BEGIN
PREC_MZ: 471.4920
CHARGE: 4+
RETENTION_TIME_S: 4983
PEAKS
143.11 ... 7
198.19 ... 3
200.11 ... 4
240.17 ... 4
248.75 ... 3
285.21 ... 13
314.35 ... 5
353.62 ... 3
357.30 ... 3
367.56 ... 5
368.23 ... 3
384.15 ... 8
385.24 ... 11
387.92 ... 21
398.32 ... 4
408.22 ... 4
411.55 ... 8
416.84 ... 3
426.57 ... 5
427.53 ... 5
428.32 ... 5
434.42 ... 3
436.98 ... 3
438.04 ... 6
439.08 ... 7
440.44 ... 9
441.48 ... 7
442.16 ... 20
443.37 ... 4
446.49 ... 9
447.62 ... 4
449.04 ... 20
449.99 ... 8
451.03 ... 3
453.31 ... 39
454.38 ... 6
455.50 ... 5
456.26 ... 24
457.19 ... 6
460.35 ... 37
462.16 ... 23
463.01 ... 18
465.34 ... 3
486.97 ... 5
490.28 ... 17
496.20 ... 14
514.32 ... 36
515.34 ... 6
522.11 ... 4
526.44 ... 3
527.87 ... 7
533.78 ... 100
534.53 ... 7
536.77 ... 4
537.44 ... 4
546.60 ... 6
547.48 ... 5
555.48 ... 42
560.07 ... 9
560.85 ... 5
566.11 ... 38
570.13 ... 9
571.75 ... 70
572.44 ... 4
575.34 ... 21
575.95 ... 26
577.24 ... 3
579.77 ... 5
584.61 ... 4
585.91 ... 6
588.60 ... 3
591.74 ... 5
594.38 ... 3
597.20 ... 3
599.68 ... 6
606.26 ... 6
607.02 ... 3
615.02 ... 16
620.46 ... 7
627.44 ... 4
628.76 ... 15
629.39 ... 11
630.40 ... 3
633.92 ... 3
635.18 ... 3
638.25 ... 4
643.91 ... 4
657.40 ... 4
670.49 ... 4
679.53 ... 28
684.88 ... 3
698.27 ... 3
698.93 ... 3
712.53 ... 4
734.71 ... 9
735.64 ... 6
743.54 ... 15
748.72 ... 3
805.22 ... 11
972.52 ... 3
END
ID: [Carbamidomethyl]-LNLQAHPYDFIETHK (moderate)
Peaks accounted for: b2 285.21, y3 385.24, y6^2 387.92, b3 398.32, y11^3 453.31, y12^3 or y4-18 496.20, y4 514.32, y4 M+1 515.34, b4 526.44, y13^3 533.78, b9^2 555.48, y14^3 571.75, y9^2 575.34, y5 627.44, b10^2 628.76, y11^2 679.53, y12^2 743.54

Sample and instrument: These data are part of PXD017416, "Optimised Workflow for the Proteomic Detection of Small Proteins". The sample derives from Bacillus subtilis subsp. subtilis str. 168. Experimental condition: strain: 168 trp+; material: cells; extract: Lys-C digest; method: LTQ Orbitrap Elite, CID. Fragmentation was carried out by CID. The fragment scans are low resolution (about ±0.5 m/z).